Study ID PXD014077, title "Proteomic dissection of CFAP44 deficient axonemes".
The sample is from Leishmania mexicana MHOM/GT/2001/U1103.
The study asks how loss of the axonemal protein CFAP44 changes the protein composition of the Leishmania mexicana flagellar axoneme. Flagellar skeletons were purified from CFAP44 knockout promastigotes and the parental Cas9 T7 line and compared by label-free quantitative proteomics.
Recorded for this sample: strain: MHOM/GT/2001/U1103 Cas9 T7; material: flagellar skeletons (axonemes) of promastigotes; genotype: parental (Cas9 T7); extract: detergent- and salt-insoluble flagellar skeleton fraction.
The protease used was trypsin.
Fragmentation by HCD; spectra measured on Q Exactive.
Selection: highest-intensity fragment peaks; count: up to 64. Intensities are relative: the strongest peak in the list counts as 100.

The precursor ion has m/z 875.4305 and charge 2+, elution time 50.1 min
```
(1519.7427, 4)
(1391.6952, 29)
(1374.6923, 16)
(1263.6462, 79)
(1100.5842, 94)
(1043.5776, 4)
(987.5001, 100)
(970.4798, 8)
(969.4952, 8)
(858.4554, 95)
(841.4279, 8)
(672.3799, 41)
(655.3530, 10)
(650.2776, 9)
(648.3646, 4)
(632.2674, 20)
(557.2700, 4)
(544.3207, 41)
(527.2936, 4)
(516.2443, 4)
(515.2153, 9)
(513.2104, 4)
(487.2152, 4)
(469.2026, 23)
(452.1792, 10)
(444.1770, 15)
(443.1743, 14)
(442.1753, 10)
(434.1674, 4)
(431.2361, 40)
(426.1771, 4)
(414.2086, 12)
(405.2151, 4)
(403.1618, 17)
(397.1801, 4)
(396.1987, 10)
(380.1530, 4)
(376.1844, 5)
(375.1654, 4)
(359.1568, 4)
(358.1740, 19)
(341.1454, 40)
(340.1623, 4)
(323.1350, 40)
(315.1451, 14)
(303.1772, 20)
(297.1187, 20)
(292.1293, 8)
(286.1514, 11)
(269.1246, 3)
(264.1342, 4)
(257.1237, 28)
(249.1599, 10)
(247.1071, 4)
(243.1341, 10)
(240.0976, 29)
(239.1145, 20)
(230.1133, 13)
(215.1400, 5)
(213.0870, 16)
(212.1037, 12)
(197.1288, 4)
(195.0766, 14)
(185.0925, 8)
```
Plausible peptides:
1) ETQQYLEWQIQQR (99%)
Chemical formula: C77H116N22O25 | Calculated mass: 1748.8482 Da | Mass error: -1.0 ppm | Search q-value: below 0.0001 | Source protein: Cilia- and flagella-associated protein 53 (LMXM_23_1450, E9AWH7) | Position in protein: 419-431 | Measured neutral mass: 1748.846 Da | Order taken from the database: E1-Q3, Q12-R13
Peak labels: {"212.1037": "int TQ-H2O", "213.0870": "b2-H2O", "215.1400": "int LE-CO", "230.1133": "int TQ", "243.1341": "int LE", "257.1237": "int QQ", "264.1342": "int QY-CO", "286.1514": "y2-NH3", "292.1293": "int QY", "303.1772": "y2", "315.1451": "int WQ", "340.1623": "int TQQ-H2O", "341.1454": "b3-H2O", "358.1740": "int TQQ", "359.1568": "b3", "405.2151": "int QYL", "414.2086": "y3-NH3", "431.2361": "y3", "469.2026": "b4-H2O", "487.2152": "b4", "527.2936": "y4-NH3", "544.3207": "y4", "557.2700": "int LEWQ", "632.2674": "b5-H2O", "650.2776": "b5", "655.3530": "y5-NH3", "672.3799": "y5", "841.4279": "y6-NH3", "858.4554": "y6", "969.4952": "y7-H2O", "970.4798": "y7-NH3", "987.5001": "y7", "1100.5842": "y8", "1263.6462": "y9", "1374.6923": "y10-NH3", "1391.6952": "y10"}